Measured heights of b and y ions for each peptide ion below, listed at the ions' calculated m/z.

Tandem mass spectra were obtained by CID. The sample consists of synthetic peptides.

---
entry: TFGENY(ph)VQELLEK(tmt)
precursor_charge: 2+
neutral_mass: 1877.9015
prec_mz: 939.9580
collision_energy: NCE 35
mzs: [306.145,376.276,435.187,494.797,505.318,544.332,549.230,618.402,722.868,731.486,787.389,792.260,815.900,860.529,889.434,891.328,988.588,1019.387,1087.656,1148.430,1261.514,1330.686,1374.598,1444.729,1503.640,1630.793]
intensities: [10,600,30,10,820,90,40,1000,80,750,90,210,570,640,340,480,830,130,620,190,260,140,270,190,250,40]
assignment: ["b3","y1","b4","y6^2+","y2","y7^2+","b5","y3","y9^2+","y4","y10^2+","b6","y11^2+","y5","y12^2+","b7","y6","b8","y7","b9","b10","y8","b11","y9","b12","y11"]

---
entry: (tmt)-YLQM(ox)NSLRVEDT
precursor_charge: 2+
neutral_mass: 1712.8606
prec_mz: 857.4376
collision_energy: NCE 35
mzs: [393.234,506.318,619.305,626.339,634.376,675.874,732.389,740.395,781.412,797.908,819.421,933.464,982.487,1080.499,1095.571,1208.558,1321.642]
intensities: [40,40,20,50,40,30,20,150,10,1000,10,20,10,10,20,20,30]
assignment: ["b1","b2","y5","b8^2+","b3","b9^2+","y6","b10^2+","b4","b11^2+","y7","y8","b6","y9","b7","y10","y11"]

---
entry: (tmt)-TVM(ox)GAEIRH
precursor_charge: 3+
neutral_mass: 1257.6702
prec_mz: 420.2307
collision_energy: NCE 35
mzs: [156.077,213.135,277.656,312.178,313.174,331.218,341.685,415.203,425.262,430.286,552.308,554.305,577.322,625.342,634.343,682.363,705.380,834.423]
intensities: [108,54,81,135,108,54,351,135,162,459,1000,757,135,54,541,297,81,54]
assignment: ["y1","y3^2+","y4^2+","y2","y5^2+","b1","y6^2+","y7^2+","y3","b2","b8^2+","y4","b3","y5","b4","y6","b5","b6"]

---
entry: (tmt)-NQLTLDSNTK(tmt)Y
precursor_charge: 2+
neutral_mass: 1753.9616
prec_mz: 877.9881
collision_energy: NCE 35
mzs: [344.213,472.272,539.339,585.356,640.387,642.356,686.403,754.430,787.451,799.488,841.462,914.514,956.489,1001.547,1069.573,1115.589,1170.620,1216.637,1283.704,1411.763]
intensities: [100,260,110,220,100,70,230,80,550,180,1000,920,290,50,200,70,360,60,150,50]
assignment: ["b1","b2","y2","b3","y3","y9^2+","b4","y4","b10^2+","b5","y5","b6","y6","b7","y7","b8","y8","b9","y9","y10"]

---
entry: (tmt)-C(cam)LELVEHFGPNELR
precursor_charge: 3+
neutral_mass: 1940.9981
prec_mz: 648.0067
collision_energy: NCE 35
mzs: [288.203,343.185,390.201,416.719,417.246,485.249,503.285,531.289,549.770,555.794,599.304,628.341,629.329,632.328,655.846,657.839,685.363,706.366,720.367,745.412,763.387,776.910,827.908,832.431,844.480,884.451,969.490,973.523,1098.533,1110.582,1197.601,1257.650,1314.671]
intensities: [210,10,20,40,20,170,30,20,200,900,50,310,320,250,40,120,1000,20,20,350,50,10,680,720,310,70,150,640,70,30,10,10,10]
assignment: ["y2","y6^2+","b1","y7^2+","y3","y8^2+","b2","y4","y9^2+","b7^2+","y10^2+","y5","b8^2+","b3","y11^2+","b9^2+","y6","b10^2+","y12^2+","b4","b11^2+","y13^2+","b12^2+","y7","b5","b13^2+","y8","b6","y9","b7","y10","b8","b9"]

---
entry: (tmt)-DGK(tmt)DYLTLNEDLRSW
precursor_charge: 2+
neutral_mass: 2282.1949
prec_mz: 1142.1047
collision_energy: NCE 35
mzs: [345.197,402.219,561.314,676.341,759.477,762.870,804.438,805.384,861.951,874.503,918.493,919.427,941.499,970.010,996.544,1032.511,1037.567,1040.060,1133.559,1150.651,1246.643,1251.698,1364.783,1409.706,1478.826,1524.733,1607.868,1722.895,1881.991,1939.012]
intensities: [20,30,410,40,70,10,30,10,40,350,20,70,50,1000,110,60,80,150,20,20,40,30,20,300,20,30,30,290,30,40]
assignment: ["b1","b2","y4","y5","b3","y12^2+","b10^2+","y6","b11^2+","b4","b12^2+","y7","y13^2+","y14^2+","b13^2+","y8","b5","b14^2+","y9","b6","y10","b7","b8","y11","b9","y12","b10","b11","y13","y14"]

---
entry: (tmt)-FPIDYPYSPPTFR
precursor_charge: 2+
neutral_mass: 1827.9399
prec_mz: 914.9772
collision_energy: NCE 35
mzs: [377.239,474.291,587.375,617.341,702.402,704.373,865.466,867.436,964.489,1125.582,1127.552,1212.614,1242.579,1355.663,1452.716,1654.835]
intensities: [290,10,30,100,1000,70,240,30,190,20,840,100,60,10,430,20]
assignment: ["b1","b2","b3","y5","b4","y6","b5","y7","y8","b7","y9","b8","y10","y11","y12","b12"]

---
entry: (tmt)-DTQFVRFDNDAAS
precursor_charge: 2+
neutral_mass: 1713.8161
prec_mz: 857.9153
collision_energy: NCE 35
mzs: [345.197,446.245,488.774,562.309,571.267,574.303,619.822,676.843,685.820,721.372,734.357,739.289,769.875,805.394,820.440,895.390,976.541,994.459,1123.610,1141.527,1238.637,1269.586,1370.634]
intensities: [90,10,50,10,60,40,660,40,50,60,1000,10,300,370,100,30,20,20,30,30,20,10,100]
assignment: ["b1","b2","b6^2+","b7^2+","y10^2+","b3","b8^2+","b9^2+","y12^2+","b4","b10^2+","y7","b11^2+","b12^2+","b5","y8","b6","y9","b7","y10","b8","y11","y12"]

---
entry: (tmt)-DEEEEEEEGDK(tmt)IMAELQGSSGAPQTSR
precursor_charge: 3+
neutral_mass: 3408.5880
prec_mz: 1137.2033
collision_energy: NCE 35
mzs: [345.197,474.240,588.310,603.282,659.347,716.369,732.325,803.401,861.368,889.404,890.433,945.946,947.454,990.410,995.533,1011.467,1046.985,1053.047,1075.513,1081.557,1111.507,1119.453,1146.079,1168.049,1188.597,1210.600,1232.078,1248.495,1260.589,1275.121,1304.105,1305.517,1317.639,1339.642,1347.621,1376.131,1388.676,1404.164,1411.650,1420.544,1460.176,1468.685,1519.717,1524.206,1533.206,1574.729,1618.245,1632.801,1890.886,1990.059]
intensities: [40,60,140,80,40,70,100,100,130,300,120,310,320,170,1000,260,210,30,160,240,240,100,30,70,220,90,110,170,80,50,30,50,130,120,10,80,150,90,230,460,30,60,150,70,70,20,60,60,10,10]
assignment: ["b1","b2","y5","b3","y6","y7","b4","y8","b5","b11^2+","y9","b12^2+","y10","b6","y17^2+","b13^2+","b14^2+","y18^2+","y11","y19^2+","b15^2+","b7","y20^2+","b16^2+","y12","y21^2+","b17^2+","b8","b18^2+","y22^2+","b19^2+","b9","y13","y23^2+","b20^2+","b21^2+","y14","y24^2+","b22^2+","b10","b23^2+","y25^2+","y15","b24^2+","y26^2+","b25^2+","b26^2+","y16","b12","y17"]

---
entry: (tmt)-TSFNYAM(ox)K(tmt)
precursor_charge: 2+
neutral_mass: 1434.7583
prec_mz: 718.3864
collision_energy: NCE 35
mzs: [331.218,376.276,418.250,523.311,553.281,565.318,594.348,679.361,757.412,842.425,871.455,913.462,1018.523,1060.497,1105.555]
intensities: [580,730,400,480,10,700,680,670,430,850,660,910,380,520,1000]
assignment: ["b1","y1","b2","y2","y7^2+","b3","y3","b4","y4","b5","y5","b6","y6","b7","y7"]

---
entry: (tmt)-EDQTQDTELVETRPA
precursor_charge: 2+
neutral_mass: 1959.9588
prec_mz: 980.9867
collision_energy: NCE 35
mzs: [343.209,359.213,444.257,474.240,573.299,602.298,629.817,672.367,680.341,703.346,744.370,785.452,801.884,831.405,887.936,914.494,936.463,946.432,1015.542,1047.479,1130.569,1176.522,1258.627,1289.606,1359.675,1388.674,1487.734,1517.717,1602.761,1618.765]
intensities: [25,148,346,556,136,161,25,111,74,123,185,271,86,198,815,247,716,1000,827,86,136,321,74,185,111,222,321,358,111,25]
assignment: ["y3","b1","y4","b2","y5","b3","y11^2+","y6","y12^2+","b4","y13^2+","y7","y14^2+","b5","b13^2+","y8","b14^2+","b6","y9","b7","y10","b8","y11","b9","y12","b10","y13","b11","y14","b12"]